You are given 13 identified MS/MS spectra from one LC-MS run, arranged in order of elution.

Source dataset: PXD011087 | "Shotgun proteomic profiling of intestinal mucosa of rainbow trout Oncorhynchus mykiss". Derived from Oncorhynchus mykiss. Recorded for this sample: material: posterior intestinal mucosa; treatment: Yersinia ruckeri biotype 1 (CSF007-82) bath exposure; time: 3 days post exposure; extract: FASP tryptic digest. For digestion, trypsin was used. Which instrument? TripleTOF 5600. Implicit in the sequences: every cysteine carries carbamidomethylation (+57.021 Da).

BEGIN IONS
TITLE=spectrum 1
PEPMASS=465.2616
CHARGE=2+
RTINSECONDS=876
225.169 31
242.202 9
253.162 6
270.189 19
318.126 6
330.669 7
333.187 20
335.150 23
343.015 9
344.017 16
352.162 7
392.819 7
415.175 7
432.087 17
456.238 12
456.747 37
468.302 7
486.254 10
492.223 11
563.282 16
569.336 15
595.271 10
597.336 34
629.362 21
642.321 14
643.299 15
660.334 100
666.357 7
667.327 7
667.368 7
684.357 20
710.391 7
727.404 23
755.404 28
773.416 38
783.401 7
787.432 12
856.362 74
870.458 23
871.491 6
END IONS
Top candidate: RIPTESAR
Est. probability: 99%
Runners-up: none close
Share of listed intensity explained: 50%
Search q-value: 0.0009
Explained peaks: 242.202 = a2+; 253.162 = b2-NH3+; 270.189 = b2+; 330.669 = y6++; 333.187 = y3+; 456.747 = prec-NH3++; 468.302 = b4+; 563.282 = y5+; 597.336 = b5+; 642.321 = y6-H2O+; 643.299 = y6-NH3+; 660.334 = y6+; 666.357 = b6-H2O+; 684.357 = b6+; 755.404 = b7+; 773.416 = y7+

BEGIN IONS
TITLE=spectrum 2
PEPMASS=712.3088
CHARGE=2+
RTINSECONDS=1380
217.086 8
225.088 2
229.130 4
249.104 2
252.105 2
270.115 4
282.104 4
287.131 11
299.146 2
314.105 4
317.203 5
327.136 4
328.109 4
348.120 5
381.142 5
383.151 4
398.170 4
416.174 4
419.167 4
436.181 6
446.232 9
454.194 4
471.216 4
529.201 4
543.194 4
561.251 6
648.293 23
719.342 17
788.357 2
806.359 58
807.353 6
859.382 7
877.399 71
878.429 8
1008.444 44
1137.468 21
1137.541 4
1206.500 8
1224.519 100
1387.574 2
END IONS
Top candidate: AQSEMASASDEAAR
Est. probability: 99%
Runners-up: none close
Share of listed intensity explained: 80%
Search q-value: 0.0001
Explained peaks: 229.130 = y2-NH3+; 287.131 = b3+; 348.120 = internal SEM; 398.170 = b4-H2O+; 416.174 = b4+; 446.232 = y4+; 529.201 = b5-H2O+; 648.293 = y6+; 719.342 = y7+; 788.357 = y8-H2O+; 806.359 = y8+; 859.382 = y9-H2O+; 877.399 = y9+; 1008.444 = y10+; 1137.468 = y11+; 1206.500 = y12-H2O+; 1224.519 = y12+

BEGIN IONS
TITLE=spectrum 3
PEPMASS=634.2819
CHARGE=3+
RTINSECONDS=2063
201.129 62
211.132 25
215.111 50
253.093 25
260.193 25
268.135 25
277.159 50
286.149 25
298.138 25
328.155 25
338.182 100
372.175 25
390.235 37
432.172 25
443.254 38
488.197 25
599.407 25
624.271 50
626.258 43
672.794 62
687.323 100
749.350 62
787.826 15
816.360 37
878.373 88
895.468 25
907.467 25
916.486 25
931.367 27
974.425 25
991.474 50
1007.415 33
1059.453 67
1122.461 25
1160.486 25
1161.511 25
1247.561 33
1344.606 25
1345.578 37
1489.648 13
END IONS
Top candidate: VDLNDPSTQDEPHDYR
Est. probability: 90%
Runners-up: none close
Share of listed intensity explained: 32%
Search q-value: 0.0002
Source protein: Kynurenine--oxoglutarate transaminase 1 (kyat1, A0A8C7NHD3)
Explained peaks: 338.182 = y2+; 432.172 = internal STQD; 624.271 = y10++; 672.794 = y11++; 687.323 = y5+; 816.360 = y6+; 1059.453 = y8+; 1160.486 = y9+; 1344.606 = y11+

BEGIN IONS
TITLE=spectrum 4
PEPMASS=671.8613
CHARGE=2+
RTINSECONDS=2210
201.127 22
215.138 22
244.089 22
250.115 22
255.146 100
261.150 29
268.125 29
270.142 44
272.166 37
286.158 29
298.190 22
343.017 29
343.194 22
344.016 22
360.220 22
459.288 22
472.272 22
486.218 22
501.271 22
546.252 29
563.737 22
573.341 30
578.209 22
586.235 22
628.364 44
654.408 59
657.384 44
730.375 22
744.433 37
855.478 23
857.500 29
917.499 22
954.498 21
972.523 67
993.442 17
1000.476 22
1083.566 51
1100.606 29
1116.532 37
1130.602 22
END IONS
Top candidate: LEQDISPTVVNK
Est. probability: 99%
Runners-up: none close
Share of listed intensity explained: 27%
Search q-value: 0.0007
Explained peaks: 215.138 = a2+; 261.150 = y2+; 343.194 = a3+; 360.220 = y3+; 459.288 = y4+; 486.218 = b4+; 657.384 = y6+; 857.500 = y8+; 972.523 = y9+; 1083.566 = y10-NH3+

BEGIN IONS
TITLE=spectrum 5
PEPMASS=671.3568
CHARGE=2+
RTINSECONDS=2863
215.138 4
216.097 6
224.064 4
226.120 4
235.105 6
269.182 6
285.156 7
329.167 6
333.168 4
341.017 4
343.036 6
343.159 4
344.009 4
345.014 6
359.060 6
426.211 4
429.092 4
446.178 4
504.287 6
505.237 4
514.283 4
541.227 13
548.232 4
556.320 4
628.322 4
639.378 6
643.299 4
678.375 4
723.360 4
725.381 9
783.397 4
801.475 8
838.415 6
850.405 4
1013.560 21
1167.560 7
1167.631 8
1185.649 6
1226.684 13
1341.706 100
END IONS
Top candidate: DGRPDALITLDR
Est. probability: 90%
Runners-up: none close
Share of listed intensity explained: 51%
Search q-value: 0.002
Explained peaks: 426.211 = b4+; 504.287 = y4+; 541.227 = b5+; 801.475 = y7+; 1013.560 = y9+; 1226.684 = y11+; 1341.706 = prec+

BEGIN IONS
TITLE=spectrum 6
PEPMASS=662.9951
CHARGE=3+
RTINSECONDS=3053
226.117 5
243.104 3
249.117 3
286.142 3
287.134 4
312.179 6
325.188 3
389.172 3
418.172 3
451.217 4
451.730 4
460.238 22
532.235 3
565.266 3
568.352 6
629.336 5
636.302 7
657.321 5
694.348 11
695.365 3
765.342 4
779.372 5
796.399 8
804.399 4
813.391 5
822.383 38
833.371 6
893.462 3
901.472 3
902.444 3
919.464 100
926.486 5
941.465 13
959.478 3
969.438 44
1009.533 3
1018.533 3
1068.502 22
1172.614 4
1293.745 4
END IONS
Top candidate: AELHGQEGFVPQNYIER
Est. probability: 90%
Runners-up: none close
Share of listed intensity explained: 72%
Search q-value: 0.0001
Explained peaks: 226.117 = b4++; 287.134 = y2-NH3+; 325.188 = internal VPQ; 451.730 = y7-NH3++; 460.238 = y7++; 636.302 = b6+; 657.321 = prec-NH3+++; 694.348 = y5+; 765.342 = b7+; 804.399 = y6-H2O+; 822.383 = b8+; 902.444 = y7-NH3+; 919.464 = y7+; 969.438 = b9+; 1018.533 = y8+; 1068.502 = b10+

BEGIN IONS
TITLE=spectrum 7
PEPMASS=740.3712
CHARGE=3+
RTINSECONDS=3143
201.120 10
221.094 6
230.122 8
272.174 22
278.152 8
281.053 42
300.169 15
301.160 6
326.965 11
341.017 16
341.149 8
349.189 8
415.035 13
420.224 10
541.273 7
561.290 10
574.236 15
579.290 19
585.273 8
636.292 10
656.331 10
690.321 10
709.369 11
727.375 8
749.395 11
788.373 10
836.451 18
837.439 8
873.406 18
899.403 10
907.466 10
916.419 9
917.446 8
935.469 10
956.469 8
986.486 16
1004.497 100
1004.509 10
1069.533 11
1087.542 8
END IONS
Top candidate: IWSQDKDITQPASLSEAAMK
Est. probability: 99%
Runners-up: none close
Share of listed intensity explained: 28%
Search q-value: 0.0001
Explained peaks: 272.174 = a2+; 278.152 = y2+; 300.169 = b2+; 349.189 = y3+; 420.224 = y4+; 636.292 = y6+; 749.395 = y7+; 873.406 = b7+; 907.466 = y9+; 986.486 = b8+; 1004.509 = y10+; 1069.533 = b9-H2O+; 1087.542 = b9+

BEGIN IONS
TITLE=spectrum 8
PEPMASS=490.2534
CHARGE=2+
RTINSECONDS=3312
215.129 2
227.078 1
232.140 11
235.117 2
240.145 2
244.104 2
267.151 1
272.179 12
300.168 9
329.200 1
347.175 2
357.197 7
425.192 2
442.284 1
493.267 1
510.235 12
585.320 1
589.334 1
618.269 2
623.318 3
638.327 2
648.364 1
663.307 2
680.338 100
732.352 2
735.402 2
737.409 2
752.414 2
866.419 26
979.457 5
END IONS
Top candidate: IWGIYDGR
Est. probability: 99%
Runners-up: none close
Share of listed intensity explained: 85%
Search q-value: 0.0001
Explained peaks: 232.140 = y2+; 272.179 = a2+; 300.168 = b2+; 329.200 = a3+; 357.197 = b3+; 425.192 = y7-NH3++; 510.235 = y4+; 623.318 = y5+; 663.307 = y6-NH3+; 680.338 = y6+; 866.419 = y7+

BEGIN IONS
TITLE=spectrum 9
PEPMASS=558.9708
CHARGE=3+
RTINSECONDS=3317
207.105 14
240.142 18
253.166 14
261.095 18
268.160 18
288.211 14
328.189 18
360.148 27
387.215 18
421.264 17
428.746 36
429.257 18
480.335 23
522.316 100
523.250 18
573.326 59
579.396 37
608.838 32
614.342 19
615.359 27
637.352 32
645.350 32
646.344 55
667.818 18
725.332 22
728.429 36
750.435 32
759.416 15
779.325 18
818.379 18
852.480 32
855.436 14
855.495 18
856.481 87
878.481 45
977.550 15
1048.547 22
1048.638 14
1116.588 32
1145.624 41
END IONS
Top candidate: VVEMAPAVQLDPHLR
Est. probability: 99%
Runners-up: none close
Share of listed intensity explained: 33%
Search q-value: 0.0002
Explained peaks: 328.189 = b3+; 522.316 = y4+; 573.326 = y10++; 608.838 = y11++; 637.352 = y5+; 750.435 = y6+; 878.481 = y7+; 977.550 = y8+; 1145.624 = y10+

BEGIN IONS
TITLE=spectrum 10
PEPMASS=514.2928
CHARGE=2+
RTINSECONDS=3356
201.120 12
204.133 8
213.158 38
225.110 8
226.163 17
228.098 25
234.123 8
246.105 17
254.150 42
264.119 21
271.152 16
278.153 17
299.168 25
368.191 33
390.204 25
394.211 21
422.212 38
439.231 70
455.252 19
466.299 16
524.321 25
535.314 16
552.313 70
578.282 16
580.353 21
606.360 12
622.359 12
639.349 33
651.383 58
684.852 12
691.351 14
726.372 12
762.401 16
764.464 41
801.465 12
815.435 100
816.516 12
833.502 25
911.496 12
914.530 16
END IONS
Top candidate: VLPGVNALSSA
Est. probability: 99%
Runners-up: none close
Share of listed intensity explained: 56%
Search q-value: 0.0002
Source protein: Phosphoglycerate kinase (pgk1, A0A8C7TXB7)
Explained peaks: 213.158 = b2+; 246.105 = y3-H2O+; 254.150 = internal PGV; 264.119 = y3+; 368.191 = internal PGVN; 439.231 = internal PGVNA; 466.299 = b5+; 552.313 = internal PGVNAL; 580.353 = b6+; 651.383 = b7+; 764.464 = b8+; 815.435 = y9+; 833.502 = b9-H2O+; 911.496 = y10-NH3+

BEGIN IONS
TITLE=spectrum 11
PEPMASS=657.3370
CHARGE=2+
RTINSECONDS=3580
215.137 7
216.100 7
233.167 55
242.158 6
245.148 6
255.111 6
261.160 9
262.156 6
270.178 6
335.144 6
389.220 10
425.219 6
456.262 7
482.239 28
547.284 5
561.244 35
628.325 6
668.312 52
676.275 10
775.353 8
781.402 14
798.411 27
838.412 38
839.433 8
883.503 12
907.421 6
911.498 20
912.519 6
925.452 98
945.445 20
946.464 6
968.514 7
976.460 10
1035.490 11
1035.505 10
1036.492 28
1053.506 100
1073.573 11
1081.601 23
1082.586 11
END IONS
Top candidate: FIQSGLWGYSR
Est. probability: 99%
Runners-up: none close
Share of listed intensity explained: 63%
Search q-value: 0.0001
Explained peaks: 216.100 = internal QS; 233.167 = a2+; 261.160 = b2+; 262.156 = y2+; 389.220 = b3+; 425.219 = y3+; 482.239 = y4+; 668.312 = y5+; 781.402 = y6+; 838.412 = y7+; 925.452 = y8+; 1035.490 = b9-NH3+; 1035.505 = y9-H2O+; 1036.492 = y9-NH3+; 1053.506 = y9+

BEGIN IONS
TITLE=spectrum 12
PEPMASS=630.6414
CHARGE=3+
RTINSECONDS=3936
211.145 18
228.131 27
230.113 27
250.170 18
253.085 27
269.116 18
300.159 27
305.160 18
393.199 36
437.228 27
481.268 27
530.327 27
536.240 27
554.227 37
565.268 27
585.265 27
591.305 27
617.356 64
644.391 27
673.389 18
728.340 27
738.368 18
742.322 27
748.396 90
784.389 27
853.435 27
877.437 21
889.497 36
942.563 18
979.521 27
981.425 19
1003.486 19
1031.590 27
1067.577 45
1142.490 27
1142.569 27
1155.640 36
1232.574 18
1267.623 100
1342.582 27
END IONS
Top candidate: LADVSHDFQEMSLLER
Est. probability: 90%
Runners-up: none close
Share of listed intensity explained: 23%
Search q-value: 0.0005
Explained peaks: 300.159 = b3+; 530.327 = y4+; 617.356 = y5+; 748.396 = y6+; 877.437 = y7+; 1142.490 = b10+; 1342.582 = b12-H2O+

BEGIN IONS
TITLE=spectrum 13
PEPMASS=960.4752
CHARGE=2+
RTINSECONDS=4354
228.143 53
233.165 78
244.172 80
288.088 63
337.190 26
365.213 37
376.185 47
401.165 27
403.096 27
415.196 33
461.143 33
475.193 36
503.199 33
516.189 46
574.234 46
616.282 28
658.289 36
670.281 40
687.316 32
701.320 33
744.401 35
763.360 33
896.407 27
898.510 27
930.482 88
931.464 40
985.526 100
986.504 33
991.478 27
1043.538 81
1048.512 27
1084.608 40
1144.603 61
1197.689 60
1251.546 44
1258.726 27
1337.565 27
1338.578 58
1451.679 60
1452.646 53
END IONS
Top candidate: FLDGDDLTLADCNLLPK
Est. probability: 90%
Runners-up: none close
Share of listed intensity explained: 27%
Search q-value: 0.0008
Explained peaks: 233.165 = a2+; 376.185 = b3+; 401.165 = internal LDGD; 415.196 = b4-H2O+; 461.143 = internal ADCN; 744.401 = y6+; 930.482 = y8+; 1043.538 = y9+; 1144.603 = y10+